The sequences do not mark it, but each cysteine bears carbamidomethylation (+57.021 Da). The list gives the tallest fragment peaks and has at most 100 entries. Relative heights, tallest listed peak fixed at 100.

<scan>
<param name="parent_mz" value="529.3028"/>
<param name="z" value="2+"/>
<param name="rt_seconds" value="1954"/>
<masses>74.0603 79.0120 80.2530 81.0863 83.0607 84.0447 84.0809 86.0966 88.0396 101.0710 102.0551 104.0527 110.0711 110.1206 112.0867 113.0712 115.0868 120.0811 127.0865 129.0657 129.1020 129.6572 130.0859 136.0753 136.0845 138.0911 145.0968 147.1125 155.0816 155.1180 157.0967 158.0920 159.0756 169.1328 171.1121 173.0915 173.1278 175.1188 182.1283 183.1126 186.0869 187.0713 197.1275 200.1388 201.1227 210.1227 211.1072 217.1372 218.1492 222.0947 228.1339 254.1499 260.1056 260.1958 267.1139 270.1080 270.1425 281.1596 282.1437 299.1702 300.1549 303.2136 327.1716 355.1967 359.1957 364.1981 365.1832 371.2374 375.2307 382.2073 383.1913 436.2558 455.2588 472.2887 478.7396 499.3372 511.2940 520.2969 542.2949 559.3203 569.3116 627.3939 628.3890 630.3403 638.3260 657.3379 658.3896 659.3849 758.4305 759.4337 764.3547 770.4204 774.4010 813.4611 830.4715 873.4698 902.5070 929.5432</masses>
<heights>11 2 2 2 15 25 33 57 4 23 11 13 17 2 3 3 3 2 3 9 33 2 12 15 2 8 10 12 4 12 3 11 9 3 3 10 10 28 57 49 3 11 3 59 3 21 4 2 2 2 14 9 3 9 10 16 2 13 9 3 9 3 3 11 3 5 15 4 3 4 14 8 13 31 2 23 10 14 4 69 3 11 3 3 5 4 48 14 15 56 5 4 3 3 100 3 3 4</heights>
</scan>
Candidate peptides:
  QVATVSPTVR, 0.99
Elemental formula: C45H80N14O15
Precursor mass error: -1.6 ppm
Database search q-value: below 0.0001
Taxon: Mytilus edulis
Precursor neutral mass: 1056.591 Da
Residues whose order the peaks leave open: T8-V9
Annotated peaks: immonium T (74.06); immonium Q-17 (84.04); a1 (101.07); immonium R-17 (112.09); int AT-28 (145.10); int AT-18 (155.08); y1-17 (158.09); int VA (171.11); int AT (173.09); int TV-28 (173.13); y1 (175.12); int TV-18 (183.11); a2 (200.14); int TV (201.12); b2-18 (210.12); b2-17 (211.11); b2 (228.13); b3-18 (281.16); b3-17 (282.14); b3 (299.17); y3 (375.23); b4-18 (382.21); b4-17 (383.19); y4-17 (455.26); y4 (472.29); parent-18(2+) (520.30); y5-17 (542.29); y5 (559.32); y6 (658.39); y7 (759.43); y8 (830.47); y9 (929.54)

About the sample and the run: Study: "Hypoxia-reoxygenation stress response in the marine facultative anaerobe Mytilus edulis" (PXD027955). Species: Mytilus edulis. Enzymatic digestion was performed using trypsin. Measurements were performed with Q Exactive as the instrument.